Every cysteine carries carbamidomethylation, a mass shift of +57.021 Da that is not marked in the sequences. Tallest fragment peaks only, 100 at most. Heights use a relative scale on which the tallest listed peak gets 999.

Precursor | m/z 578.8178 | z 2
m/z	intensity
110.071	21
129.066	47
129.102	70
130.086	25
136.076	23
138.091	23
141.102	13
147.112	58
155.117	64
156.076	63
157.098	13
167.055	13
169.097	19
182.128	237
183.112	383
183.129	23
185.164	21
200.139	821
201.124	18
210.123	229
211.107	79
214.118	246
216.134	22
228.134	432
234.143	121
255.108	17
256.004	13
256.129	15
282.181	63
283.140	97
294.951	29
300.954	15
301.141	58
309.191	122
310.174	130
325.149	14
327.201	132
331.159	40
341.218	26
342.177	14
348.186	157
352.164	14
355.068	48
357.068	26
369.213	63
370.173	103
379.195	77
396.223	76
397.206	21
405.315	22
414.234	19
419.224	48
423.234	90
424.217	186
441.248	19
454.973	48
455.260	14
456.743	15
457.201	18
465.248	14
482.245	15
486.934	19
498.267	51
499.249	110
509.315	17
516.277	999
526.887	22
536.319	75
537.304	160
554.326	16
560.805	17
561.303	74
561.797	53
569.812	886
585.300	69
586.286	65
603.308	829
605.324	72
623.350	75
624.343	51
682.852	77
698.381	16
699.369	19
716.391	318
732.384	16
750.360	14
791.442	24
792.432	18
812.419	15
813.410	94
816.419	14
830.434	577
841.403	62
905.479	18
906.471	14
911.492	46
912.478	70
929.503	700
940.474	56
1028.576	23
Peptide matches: {"QVVNLSPANSK": "99%"}
Modified residues: none
Monoisotopic mass: 1155.6248 Da
Explained intensity: 84%
Backbone bonds with an ion: 10 of 10
From protein: Mastermind-like protein 2 (MAML2, Q8IZL2)
Residues: 180-190
Protein's organism: Homo sapiens
Measured neutral mass: 1155.621 Da
Labelled peaks: 129.102 = y1-H2O | 130.086 = y1-NH3 | 141.102 = PA-CO internal | 147.112 = y1 | 169.097 = PA internal | 183.112 = LS-H2O internal | 200.139 = a2 | 201.124 = LS internal | 210.123 = b2-H2O | 211.107 = b2-NH3 | 214.118 = VN internal | 216.134 = y2-H2O | 228.134 = b2 | 234.143 = y2 | 256.129 = SPA internal | 283.140 = PAN internal | 309.191 = b3-H2O | 310.174 = b3-NH3 | 327.201 = b3 | 331.159 = y3-NH3 | 348.186 = y3 | 369.213 = LSPA internal | 370.173 = SPAN internal | 414.234 = VNLS internal | 419.224 = y4 | 423.234 = b4-H2O | 424.217 = b4-NH3 | 441.248 = b4 | 456.743 = y9-NH3++ | 498.267 = y5-H2O | 499.249 = y5-NH3 | 516.277 = y5 | 536.319 = b5-H2O | 537.304 = b5-NH3 | 554.326 = b5 | 569.812 = precursor-H2O++ | 585.300 = y6-H2O | 586.286 = y6-NH3 | 603.308 = y6 | 623.350 = b6-H2O | 698.381 = y7-H2O | 699.369 = y7-NH3 | 716.391 = y7 | 791.442 = b8-H2O | 812.419 = y8-H2O | 813.410 = y8-NH3 | 830.434 = y8 | 905.479 = b9-H2O | 906.471 = b9-NH3 | 911.492 = y9-H2O | 912.478 = y9-NH3 | 929.503 = y9 | 1028.576 = y10

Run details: Sample origin: Homo sapiens. Digest: trypsin. Frag. method: HCD.